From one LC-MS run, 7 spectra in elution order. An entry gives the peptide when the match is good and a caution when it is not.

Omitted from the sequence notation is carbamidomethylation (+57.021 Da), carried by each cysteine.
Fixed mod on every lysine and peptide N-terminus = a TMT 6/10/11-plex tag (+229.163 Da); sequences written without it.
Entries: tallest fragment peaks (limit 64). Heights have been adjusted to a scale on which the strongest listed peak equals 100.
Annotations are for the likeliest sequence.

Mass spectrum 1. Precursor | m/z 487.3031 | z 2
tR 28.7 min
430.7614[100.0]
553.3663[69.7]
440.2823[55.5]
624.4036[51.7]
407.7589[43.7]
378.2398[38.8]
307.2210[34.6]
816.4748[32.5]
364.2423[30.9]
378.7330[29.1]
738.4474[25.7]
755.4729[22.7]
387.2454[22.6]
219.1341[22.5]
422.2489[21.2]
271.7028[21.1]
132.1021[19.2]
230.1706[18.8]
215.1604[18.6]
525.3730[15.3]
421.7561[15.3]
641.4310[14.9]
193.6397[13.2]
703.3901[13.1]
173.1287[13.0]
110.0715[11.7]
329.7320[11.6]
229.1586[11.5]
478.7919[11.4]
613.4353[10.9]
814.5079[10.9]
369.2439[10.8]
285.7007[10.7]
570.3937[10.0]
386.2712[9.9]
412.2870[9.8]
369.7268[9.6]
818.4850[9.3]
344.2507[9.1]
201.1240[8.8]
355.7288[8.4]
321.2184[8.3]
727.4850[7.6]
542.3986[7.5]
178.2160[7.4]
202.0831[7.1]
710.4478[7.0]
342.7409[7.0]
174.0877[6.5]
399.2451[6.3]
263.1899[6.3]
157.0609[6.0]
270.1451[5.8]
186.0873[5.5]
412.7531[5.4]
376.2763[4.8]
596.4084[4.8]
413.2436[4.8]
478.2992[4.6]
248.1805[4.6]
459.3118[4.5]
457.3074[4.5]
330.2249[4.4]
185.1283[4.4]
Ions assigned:
132.10	y1
201.12	y2-H2O
219.13	y2
230.17	intact tag
321.22	b4++
369.73	b5-NH3++
378.24	b5++
412.75	b6-H2O++
413.24	b6-NH3++
421.76	b6++
440.28	b2-NH3
457.31	b2
478.30	precursor-H2O++
478.79	precursor-NH3++
542.40	a3
553.37	b3-NH3
570.39	b3
613.44	a4
624.40	b4-NH3
641.43	b4
738.45	b5-NH3
755.47	b5
Possible identities:
1. ARLANSL, 0.75
2. other, 0.25

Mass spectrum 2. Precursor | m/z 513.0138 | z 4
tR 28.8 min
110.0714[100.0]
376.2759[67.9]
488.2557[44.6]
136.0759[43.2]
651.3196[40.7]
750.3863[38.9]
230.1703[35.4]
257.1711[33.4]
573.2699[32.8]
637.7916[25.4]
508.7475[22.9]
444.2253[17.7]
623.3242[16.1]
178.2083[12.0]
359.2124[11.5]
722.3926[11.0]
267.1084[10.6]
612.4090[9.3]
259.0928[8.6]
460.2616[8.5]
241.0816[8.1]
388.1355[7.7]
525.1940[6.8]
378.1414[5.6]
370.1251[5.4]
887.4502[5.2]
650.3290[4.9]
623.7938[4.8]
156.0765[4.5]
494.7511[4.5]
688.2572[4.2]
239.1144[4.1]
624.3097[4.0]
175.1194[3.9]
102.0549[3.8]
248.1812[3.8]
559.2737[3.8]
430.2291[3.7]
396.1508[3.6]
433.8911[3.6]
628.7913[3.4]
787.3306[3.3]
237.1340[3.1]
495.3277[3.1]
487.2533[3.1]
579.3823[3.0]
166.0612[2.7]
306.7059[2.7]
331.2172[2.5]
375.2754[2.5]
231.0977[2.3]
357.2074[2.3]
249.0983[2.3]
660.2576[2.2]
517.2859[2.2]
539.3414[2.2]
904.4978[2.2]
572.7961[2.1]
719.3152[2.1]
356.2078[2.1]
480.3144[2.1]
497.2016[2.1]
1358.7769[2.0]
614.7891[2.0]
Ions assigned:
102.05	Imm-E
110.07	Imm-H
136.08	Imm-Y
230.17	intact tag
231.10	int. EE-CO
237.13	int. VH
239.11	int. HE-CO
241.08	int. EE-H2O
249.10	int. HE-H2O
257.17	y2++
259.09	int. EE
267.11	int. HE
306.71	y3++
331.22	a1
359.21	b1
370.13	int. EEE-H2O
376.28	y1
378.14	int. HEE-H2O
388.14	int. EEE
396.15	int. HEE
433.89	y8+++
444.23	b5++
460.26	a2
488.26	b2
495.33	y2-H2O
508.75	b6++
517.29	y6++
525.19	int. HEEE
572.80	y7-H2O++
573.27	b7++
612.41	y3
623.32	a3
628.79	b8-H2O++
637.79	b8++
650.33	y8++
651.32	b3
719.32	b9++
722.39	a4
750.39	b4
887.45	b5
Possible identities:
1. EEYVHEEEYVHK, 0.99
Modifications: only the fixed ones

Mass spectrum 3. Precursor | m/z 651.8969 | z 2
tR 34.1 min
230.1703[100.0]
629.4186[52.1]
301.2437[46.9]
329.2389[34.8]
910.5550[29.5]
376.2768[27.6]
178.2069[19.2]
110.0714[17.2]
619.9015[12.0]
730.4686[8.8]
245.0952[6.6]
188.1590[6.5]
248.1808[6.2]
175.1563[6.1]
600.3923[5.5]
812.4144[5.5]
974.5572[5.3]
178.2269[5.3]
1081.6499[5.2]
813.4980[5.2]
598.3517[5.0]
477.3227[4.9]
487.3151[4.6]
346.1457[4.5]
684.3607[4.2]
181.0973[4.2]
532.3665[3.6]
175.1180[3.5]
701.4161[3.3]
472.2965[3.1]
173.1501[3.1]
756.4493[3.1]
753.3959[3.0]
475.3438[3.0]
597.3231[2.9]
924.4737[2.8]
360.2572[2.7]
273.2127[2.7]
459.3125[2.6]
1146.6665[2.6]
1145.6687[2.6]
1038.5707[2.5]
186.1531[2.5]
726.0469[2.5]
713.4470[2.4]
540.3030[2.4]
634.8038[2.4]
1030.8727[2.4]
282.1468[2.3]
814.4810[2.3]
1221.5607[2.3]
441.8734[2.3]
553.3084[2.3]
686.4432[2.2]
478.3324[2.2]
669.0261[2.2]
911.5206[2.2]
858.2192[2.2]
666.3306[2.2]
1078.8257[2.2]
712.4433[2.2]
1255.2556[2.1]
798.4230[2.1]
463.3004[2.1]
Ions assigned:
230.17	intact tag
301.24	a1
329.24	b1
346.15	int. PM(+15.99)T
376.28	y1
475.34	y2
532.37	y3
619.90	precursor-CH4SO++
629.42	y4
713.45	y5-NH3
730.47	y5
910.56	y7-CH4SO
974.56	y7
Possible identities:
1. VPM(+15.99)TPGVK, 0.99
Modifications: oxidation on M3

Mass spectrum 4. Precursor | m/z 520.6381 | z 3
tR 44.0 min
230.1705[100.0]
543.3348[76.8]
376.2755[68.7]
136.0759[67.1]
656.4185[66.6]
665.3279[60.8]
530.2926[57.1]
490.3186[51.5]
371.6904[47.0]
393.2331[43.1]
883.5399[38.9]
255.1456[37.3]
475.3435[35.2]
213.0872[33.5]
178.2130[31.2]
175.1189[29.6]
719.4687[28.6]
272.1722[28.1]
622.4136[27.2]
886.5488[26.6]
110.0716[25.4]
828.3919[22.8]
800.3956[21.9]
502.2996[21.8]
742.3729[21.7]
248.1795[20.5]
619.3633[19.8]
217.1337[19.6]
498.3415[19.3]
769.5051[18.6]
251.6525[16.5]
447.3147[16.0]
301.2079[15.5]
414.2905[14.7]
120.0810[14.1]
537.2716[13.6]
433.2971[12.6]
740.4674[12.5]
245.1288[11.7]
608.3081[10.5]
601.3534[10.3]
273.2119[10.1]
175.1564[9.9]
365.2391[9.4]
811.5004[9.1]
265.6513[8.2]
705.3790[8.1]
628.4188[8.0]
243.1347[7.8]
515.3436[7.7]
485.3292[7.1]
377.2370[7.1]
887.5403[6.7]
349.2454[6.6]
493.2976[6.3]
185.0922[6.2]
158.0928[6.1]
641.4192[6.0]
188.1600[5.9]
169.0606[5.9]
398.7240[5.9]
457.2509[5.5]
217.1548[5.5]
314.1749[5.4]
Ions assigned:
110.07	Imm-H
120.08	Imm-F
136.08	Imm-Y
230.17	intact tag
265.65	b2++
314.17	b3++
365.24	a1
371.69	b4++
376.28	y1
393.23	b1
475.34	y2
502.30	a2
530.29	b2
622.41	y3
719.47	y4
742.37	b4
Possible identities:
1. YHPDVPFVK, 0.99
Modifications: only the fixed ones
Apparently also in the isolation window: ALEIIPR (2+), giving y1 175.12, y2 272.17, b2 414.29, y4 498.34, b3 543.33, b4 656.42, y6 740.47, b5 769.51

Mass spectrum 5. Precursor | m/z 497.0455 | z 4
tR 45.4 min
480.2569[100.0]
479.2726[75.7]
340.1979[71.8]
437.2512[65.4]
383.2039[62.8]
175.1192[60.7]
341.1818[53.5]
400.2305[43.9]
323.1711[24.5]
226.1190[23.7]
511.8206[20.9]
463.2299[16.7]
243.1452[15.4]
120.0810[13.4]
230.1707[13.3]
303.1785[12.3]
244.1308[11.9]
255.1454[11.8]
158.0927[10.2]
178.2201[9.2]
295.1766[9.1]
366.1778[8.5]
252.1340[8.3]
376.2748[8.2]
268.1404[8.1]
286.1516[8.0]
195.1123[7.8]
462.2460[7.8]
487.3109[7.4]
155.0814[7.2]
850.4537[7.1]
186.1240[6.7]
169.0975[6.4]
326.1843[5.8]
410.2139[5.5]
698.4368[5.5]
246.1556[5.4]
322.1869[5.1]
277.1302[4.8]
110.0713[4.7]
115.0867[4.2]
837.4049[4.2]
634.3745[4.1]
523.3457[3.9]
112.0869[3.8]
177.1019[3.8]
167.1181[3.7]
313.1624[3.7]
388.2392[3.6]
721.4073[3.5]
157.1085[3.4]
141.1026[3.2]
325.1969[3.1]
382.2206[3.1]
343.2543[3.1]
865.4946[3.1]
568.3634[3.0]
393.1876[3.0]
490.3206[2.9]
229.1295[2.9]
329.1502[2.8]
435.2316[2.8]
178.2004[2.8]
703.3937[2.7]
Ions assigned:
112.09	Imm-R-NH3
120.08	Imm-F
230.17	intact tag
376.27	y1
388.24	b2
487.31	b3
511.82	y7++
568.36	y8++
634.37	b4
698.44	y4
703.39	b5-H2O
721.41	b5
850.45	b6
Possible identities:
1. GTVFSELPARPPQK, 0.90
Modifications: only the fixed ones

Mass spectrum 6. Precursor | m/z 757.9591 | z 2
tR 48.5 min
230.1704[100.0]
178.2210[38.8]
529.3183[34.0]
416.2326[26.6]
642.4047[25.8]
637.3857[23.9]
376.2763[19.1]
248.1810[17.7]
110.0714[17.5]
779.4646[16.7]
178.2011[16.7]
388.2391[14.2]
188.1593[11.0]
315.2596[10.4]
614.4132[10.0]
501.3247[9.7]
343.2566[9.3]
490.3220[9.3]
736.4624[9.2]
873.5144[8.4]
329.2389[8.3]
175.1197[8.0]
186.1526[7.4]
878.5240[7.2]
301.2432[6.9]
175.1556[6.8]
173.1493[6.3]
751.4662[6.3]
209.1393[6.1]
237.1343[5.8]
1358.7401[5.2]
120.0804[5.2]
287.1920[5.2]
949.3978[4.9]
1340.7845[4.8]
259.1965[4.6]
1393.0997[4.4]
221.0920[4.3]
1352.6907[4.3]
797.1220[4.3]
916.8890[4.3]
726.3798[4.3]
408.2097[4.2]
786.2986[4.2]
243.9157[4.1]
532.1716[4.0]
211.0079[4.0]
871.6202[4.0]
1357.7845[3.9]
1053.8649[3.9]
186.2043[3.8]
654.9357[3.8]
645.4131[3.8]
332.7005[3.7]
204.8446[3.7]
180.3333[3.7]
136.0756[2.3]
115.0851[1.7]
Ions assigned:
110.07	Imm-H
120.08	Imm-F
230.17	intact tag
259.20	a1
287.19	b1
376.28	y1
388.24	a2
416.23	b2
490.32	y2
501.32	a3
529.32	b3
637.39	y3
642.40	b4
736.46	y4
751.47	a5
779.46	b5
873.51	y5
878.52	b6
Possible identities:
1. GELIHVFNK, 0.99
Modifications: only the fixed ones

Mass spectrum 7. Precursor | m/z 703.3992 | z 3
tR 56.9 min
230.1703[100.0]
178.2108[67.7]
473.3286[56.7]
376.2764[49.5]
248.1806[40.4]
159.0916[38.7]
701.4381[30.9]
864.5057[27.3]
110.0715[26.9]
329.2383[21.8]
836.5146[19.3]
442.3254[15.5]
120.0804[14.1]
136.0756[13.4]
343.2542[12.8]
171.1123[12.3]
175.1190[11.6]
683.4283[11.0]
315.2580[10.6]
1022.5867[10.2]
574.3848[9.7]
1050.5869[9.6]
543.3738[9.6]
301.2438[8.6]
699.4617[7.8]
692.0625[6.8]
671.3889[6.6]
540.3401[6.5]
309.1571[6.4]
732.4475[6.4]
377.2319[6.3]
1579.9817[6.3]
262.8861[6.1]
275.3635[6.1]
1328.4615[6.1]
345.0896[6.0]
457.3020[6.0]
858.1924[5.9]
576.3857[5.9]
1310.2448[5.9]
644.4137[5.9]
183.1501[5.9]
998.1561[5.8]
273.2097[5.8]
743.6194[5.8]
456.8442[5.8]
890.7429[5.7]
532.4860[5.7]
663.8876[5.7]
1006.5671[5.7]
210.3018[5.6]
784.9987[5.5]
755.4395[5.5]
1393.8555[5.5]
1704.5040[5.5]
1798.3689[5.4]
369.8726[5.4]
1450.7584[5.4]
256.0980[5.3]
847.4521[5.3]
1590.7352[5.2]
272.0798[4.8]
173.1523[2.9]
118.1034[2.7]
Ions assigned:
136.08	Imm-Y
159.09	Imm-W
230.17	intact tag
301.24	a1
329.24	b1
376.28	y1
442.33	b2
473.33	y2
543.37	b3
574.38	y3
644.41	b4
683.43	b5-H2O
701.44	b5
732.45	y5
836.51	a6
864.51	b6
1022.59	a7
1050.59	b7
Possible identities:
1. VLTTGYWPTQSATPK, 0.99
Modifications: only the fixed ones

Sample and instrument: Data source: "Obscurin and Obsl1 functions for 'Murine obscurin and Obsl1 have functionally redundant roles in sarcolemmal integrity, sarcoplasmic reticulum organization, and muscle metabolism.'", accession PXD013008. The sample was taken from Mus musculus. Sample conditions: run type: fraction series; material: soleus muscle. Protease for the digest: trypsin. MS instrument: LTQ Orbitrap Elite | fragmentation: HCD.